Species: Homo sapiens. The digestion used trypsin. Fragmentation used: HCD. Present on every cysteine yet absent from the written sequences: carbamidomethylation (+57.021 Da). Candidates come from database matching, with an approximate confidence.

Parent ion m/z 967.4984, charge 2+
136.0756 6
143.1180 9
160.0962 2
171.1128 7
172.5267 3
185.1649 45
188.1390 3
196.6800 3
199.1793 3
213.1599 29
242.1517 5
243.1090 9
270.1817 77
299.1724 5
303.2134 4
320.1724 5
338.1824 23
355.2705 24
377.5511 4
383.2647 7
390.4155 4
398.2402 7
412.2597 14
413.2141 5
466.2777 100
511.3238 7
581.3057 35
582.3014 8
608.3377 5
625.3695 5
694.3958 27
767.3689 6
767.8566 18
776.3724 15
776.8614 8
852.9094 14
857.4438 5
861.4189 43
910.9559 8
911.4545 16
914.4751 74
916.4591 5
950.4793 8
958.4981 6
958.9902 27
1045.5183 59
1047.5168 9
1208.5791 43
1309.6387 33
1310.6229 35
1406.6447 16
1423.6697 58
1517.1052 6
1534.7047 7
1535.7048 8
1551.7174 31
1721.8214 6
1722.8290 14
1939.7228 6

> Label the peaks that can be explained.
  303.21 y_2 +RK
  466.28 y_3 +Y
  581.31 y_4 +D
  694.40 y_5 +L
  857.44 y_6 +Y
  914.48 y_7 +G
  1045.52 y_8 +M
  1208.58 y_9 +Y
  1309.64 y_10 +T
  1423.67 y_11 +N
  1551.72 y_12 +Q
  776.37 y_12++
  1721.82 y_14 +GL
  861.42 y_14++
  910.96 y_15++ +V
  213.16 b_2 +LV
  270.18 b_3 +G
  383.26 b_4 +L
  511.32 b_5 +Q
  625.37 b_6 +N
  1406.64 y_11-NH3
  1534.70 y_12-NH3
  767.37 y_12-H2O++
  767.86 y_12-NH3++
  852.91 y_14-NH3++
  608.34 b_6-NH3
  185.16 a_2
  355.27 a_4
  958.50 prec-H2O++
  958.99 prec-NH3++
  143.12 int. GL-CO
  171.11 int. GL
  242.15 int. LQ
  243.11 int. QN
  299.17 int. GLQ
  320.17 int. YR
  398.24 int. VGLQ
  413.21 int. GLQN
  136.08 imm Y
  911.45 y_15++ iso1
  1535.70 y_12-NH3 iso1

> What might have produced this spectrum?
1) LVGLQNTYMGYLDYRK (99%)

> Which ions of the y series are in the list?
y2, y3, y4, y5, y6, y7, y8, y9, y10, y11, y12, y14 and y15.

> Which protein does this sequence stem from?
Glycosyltransferase 8 domain-containing protein 2 (GLT8D2, Q9H1C3), residues 196 to 211.

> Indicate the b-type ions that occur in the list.
b2, b3, b4, b5 and b6.